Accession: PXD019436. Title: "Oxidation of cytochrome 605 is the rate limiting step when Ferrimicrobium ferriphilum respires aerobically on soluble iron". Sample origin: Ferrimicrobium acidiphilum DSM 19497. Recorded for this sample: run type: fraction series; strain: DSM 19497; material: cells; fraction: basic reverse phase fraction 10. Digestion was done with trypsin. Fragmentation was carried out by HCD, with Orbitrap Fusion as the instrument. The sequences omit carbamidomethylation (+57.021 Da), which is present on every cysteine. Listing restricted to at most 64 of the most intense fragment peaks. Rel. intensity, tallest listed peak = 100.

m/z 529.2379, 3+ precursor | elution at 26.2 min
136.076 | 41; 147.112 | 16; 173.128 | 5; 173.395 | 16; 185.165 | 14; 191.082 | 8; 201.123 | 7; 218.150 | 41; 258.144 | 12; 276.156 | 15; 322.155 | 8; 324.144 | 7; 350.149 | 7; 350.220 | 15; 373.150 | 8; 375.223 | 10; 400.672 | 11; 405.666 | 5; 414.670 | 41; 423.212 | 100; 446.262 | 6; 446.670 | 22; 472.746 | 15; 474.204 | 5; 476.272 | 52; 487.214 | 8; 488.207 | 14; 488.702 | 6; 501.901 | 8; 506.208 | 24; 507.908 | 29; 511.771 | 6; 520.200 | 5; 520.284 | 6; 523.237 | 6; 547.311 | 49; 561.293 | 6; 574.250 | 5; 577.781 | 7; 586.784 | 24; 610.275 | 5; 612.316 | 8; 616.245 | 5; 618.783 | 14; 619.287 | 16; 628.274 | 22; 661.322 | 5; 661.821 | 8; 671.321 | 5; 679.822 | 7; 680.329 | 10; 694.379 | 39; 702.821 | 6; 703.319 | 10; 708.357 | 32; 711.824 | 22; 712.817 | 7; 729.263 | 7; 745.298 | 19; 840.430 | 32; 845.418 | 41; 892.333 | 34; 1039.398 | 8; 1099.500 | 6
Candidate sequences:
1. YWHEEM[+15.9949]FATVEK	0.99
Formula: C73H100N16O22S | Calculated monoisotopic mass: 1584.6919 Da | Error: -0.0 ppm | Bonds covered: 11 of 11 | From protein: L-glyceraldehyde 3-phosphate reductase (gpr3, A0A0D8FSN1) | Position in protein: 249-260 | Species: Ferrimicrobium acidiphilum | Order not fixed by the main ion series: none
Labelled peaks:
136.076 | 41 [imm Y]; 147.112 | 16 [y(1)]; 173.128 | 5 [int. TV-CO]; 173.395 | 16 [?]; 185.165 | 14 [?]; 191.082 | 8 [?]; 201.123 | 7 [int. TV]; 218.150 | 41 [?]; 258.144 | 12 [y(2)-H2O]; 276.156 | 15 [y(2)]; 322.155 | 8 [a(2)]; 324.144 | 7 [int. WH]; 350.149 | 7 [b(2)]; 350.220 | 15 [?]; 373.150 | 8 [b(5)^2+]; 375.223 | 10 [y(3)]; 400.672 | 11 [?]; 405.666 | 5 [?]; 414.670 | 41 [?]; 423.212 | 100 [?]; 446.262 | 6 [?]; 446.670 | 22 [b(6)^2+]; 472.746 | 15 [?]; 474.204 | 5 [?]; 476.272 | 52 [y(4)]; 487.214 | 8 [b(3)]; 488.207 | 14 [?]; 488.702 | 6 [?]; 501.901 | 8 [?]; 506.208 | 24 [?]; 507.908 | 29 [prec-CH4SO^3+]; 511.771 | 6 [?]; 520.200 | 5 [b(7)^2+]; 520.284 | 6 [?]; 523.237 | 6 [prec-H2O^3+]; 547.311 | 49 [y(5)]; 561.293 | 6 [?]; 574.250 | 5 [?]; 577.781 | 7 [?]; 586.784 | 24 [y(10)-CH4SO^2+]; 610.275 | 5 [y(10)-NH3^2+]; 612.316 | 8 [?]; 616.245 | 5 [b(4)]; 618.783 | 14 [y(10)^2+]; 619.287 | 16 [y(10)^2+ iso1]; 628.274 | 22 [?]; 661.322 | 5 [?]; 661.821 | 8 [?]; 671.321 | 5 [?]; 679.822 | 7 [y(11)-CH4SO^2+]; 680.329 | 10 [y(11)-CH4SO^2+ iso1]; 694.379 | 39 [y(6)]; 702.821 | 6 [y(11)-H2O^2+]; 703.319 | 10 [y(11)-NH3^2+]; 708.357 | 32 [?]; 711.824 | 22 [y(11)^2+]; 712.817 | 7 [?]; 729.263 | 7 [?]; 745.298 | 19 [b(5)]; 840.430 | 32 [?]; 845.418 | 41 [?]; 892.333 | 34 [b(6)]; 1039.398 | 8 [b(7)]; 1099.500 | 6 [y(9)]